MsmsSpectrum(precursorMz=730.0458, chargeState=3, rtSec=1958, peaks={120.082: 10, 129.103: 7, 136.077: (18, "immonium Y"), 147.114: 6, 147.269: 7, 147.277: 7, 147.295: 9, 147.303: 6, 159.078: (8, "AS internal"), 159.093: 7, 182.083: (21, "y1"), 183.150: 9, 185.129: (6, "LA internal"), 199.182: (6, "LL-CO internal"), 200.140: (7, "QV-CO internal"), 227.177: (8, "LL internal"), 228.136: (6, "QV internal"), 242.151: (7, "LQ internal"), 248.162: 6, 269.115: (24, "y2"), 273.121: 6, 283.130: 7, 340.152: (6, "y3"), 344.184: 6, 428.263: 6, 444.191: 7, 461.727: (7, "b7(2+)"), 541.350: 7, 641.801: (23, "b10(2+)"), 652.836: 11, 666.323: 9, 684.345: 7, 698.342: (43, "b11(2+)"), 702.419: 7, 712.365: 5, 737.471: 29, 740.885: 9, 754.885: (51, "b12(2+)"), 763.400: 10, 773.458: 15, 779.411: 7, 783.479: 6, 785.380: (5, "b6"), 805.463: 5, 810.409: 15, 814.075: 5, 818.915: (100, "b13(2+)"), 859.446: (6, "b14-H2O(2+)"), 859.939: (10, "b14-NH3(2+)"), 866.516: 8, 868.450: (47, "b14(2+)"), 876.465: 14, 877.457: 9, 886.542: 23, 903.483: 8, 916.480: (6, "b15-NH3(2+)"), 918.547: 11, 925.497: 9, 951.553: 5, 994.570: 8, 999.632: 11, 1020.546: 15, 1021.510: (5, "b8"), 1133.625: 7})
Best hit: QRLEEEHVTC[Carbamidomethyl]LLQVLASY
Estimated probability: 0.99
Modified residues: carbamidomethylation on C10
Share of listed intensity explained: 52%
Neutral mass: 2187.116 Da
Order not shown by the fragments: Q1-E6, T9-C10

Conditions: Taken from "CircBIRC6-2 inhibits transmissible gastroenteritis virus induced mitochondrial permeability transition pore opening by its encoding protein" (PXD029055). Taxon: Sus scrofa domesticus. Recorded for this sample: strain: IPEC-J2; material: cells; genotype: overexpression of Flag-BIRC6-236aa; treatment: TGEV infection; dose: 1 MOI; time: 12 h after infection. Proteolytic enzyme: trypsin. Mass spectrometer Orbitrap Fusion Lumos, fragmentation HCD.